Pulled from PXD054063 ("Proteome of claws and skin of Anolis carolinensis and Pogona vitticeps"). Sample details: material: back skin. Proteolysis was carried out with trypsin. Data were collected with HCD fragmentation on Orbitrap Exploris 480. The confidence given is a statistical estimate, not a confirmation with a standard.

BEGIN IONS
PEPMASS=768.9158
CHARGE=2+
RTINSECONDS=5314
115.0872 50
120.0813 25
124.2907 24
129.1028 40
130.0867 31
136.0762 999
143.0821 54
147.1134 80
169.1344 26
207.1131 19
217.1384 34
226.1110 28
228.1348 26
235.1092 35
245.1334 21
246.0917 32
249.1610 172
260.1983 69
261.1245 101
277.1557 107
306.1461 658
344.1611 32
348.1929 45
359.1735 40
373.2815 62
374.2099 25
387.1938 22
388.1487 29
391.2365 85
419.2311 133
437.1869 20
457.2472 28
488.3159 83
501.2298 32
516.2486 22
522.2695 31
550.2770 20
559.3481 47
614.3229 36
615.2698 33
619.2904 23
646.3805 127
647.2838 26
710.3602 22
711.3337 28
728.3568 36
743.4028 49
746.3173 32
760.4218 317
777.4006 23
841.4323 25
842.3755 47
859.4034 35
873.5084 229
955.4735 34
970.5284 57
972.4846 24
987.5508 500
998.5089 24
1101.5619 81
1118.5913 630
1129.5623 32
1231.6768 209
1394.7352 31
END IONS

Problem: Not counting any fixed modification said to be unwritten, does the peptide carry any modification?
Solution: No modifications to list.

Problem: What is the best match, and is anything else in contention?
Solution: AAYLMNLNSADLLK 99%

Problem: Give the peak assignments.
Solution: 115.0872 -> a2, 129.1028 -> y1-H2O, 130.0867 -> y1-NH3, 136.0762 -> imm Y, 143.0821 -> b2, 147.1134 -> y1, 207.1131 -> int(AY-CO), 217.1384 -> int(LM-CO), 228.1348 -> int(NL), 235.1092 -> int(AY), 245.1334 -> int(LM), 246.0917 -> int(MN), 249.1610 -> int(YL-CO), 260.1983 -> y2, 277.1557 -> int(YL), 306.1461 -> b3, 348.1929 -> int(AYL), 359.1735 -> int(LMN), 373.2815 -> y3, 388.1487 -> int(NSAD), 391.2365 -> a4, 419.2311 -> b4, 550.2770 -> b5, 559.3481 -> y5, 646.3805 -> y6, 647.2838 -> b6-NH3, 743.4028 -> y7-NH3, 760.4218 -> y7, 777.4006 -> b7, 873.5084 -> y8, 970.5284 -> y9-NH3, 987.5508 -> y9, 1101.5619 -> y10-NH3, 1118.5913 -> y10, 1231.6768 -> y11, 1394.7352 -> y12